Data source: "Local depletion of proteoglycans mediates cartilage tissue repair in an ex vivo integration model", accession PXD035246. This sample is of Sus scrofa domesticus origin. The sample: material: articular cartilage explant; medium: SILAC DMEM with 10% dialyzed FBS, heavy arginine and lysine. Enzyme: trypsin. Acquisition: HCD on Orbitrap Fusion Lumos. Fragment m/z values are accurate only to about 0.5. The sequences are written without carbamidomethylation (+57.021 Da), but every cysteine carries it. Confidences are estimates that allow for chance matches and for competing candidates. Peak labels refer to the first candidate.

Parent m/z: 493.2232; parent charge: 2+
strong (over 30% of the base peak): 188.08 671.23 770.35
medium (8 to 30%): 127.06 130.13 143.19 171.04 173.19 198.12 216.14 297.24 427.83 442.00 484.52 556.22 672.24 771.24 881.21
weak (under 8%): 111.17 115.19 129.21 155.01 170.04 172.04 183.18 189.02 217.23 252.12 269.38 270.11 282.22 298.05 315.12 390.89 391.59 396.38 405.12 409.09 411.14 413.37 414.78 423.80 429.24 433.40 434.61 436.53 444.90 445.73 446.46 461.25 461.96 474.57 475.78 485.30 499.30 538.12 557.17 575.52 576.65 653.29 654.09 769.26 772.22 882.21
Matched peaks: 671.23 [y5]; 770.35 [y6]; 188.08 [a2]; 771.24 [y6 13C]; 216.14 [b2]; 556.22 [y4]; 672.24 [y5 13C]; 484.52 [p-H2O++]; 297.24 [b3-H2O]; 198.12 [b2-H2O]; 442.00 [y3]; 557.17 [y4 13C]; 653.29 [y5-H2O]; 315.12 [b3]; 282.22 [y2]
Putative peptide: NTVDNCPR(+10)
ID confidence: 0.99
Alternatives: -
Formula: C31[13C]6H62N10[15N]4O15S | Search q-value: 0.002 | Organism: Sus scrofa | Measured neutral mass: 984.432 Da | Stretches of unproven order: N1-T2, P7-R8